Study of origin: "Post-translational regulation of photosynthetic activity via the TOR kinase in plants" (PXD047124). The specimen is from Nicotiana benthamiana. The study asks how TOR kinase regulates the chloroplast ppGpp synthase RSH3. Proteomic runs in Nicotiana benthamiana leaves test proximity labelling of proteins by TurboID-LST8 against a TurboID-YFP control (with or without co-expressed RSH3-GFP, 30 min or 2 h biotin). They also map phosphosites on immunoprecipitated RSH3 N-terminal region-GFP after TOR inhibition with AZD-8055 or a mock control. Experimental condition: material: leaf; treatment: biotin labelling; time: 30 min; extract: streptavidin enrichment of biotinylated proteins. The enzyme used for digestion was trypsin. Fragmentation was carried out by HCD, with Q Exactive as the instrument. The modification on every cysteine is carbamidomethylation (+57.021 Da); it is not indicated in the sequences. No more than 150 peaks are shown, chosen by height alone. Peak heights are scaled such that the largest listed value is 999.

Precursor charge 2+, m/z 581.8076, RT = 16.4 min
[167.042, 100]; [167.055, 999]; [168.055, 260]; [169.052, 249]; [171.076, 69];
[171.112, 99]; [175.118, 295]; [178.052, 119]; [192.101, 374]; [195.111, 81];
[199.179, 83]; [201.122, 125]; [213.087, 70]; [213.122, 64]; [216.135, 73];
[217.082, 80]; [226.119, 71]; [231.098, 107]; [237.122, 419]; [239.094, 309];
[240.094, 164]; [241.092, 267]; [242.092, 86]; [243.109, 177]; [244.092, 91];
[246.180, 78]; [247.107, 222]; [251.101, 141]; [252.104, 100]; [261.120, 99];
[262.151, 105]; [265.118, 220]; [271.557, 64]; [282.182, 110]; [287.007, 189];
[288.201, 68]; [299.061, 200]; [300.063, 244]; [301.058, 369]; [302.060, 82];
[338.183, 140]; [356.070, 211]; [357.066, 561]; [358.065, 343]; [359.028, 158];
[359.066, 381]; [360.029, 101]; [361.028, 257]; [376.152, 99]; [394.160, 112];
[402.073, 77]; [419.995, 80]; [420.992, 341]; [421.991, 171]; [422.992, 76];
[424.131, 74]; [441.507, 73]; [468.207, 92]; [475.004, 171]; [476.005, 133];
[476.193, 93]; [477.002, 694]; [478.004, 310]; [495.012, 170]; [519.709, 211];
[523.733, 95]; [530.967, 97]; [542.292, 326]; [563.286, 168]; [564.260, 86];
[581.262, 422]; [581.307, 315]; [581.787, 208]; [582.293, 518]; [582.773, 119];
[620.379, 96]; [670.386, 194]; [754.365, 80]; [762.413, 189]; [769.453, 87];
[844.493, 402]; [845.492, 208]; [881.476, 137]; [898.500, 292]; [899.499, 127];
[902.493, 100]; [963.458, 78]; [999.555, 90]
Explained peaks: 261.120 y2 | 542.292 y5 | 670.386 y6 | 769.453 y7 | 898.500 y8 | 999.555 y9 | 265.118 b2 | 394.160 b3 | 902.493 b8 | 243.109 y2-H2O | 244.092 y2-NH3 | 881.476 y8-NH3 | 247.107 b2-H2O | 376.152 b3-H2O | 237.122 a2 | 899.499 y8 M+1
What it could be: {"YTEVKPALQN": "99%"}
PTMs: none
Chemical formula: C52H83N13O17
Calculated monoisotopic mass: 1161.6030 Da
Bond coverage: 6 of 9
Cleavage: one end was not made by the enzyme
Order not fixed by the main ion series: P6-L8, Q9-N10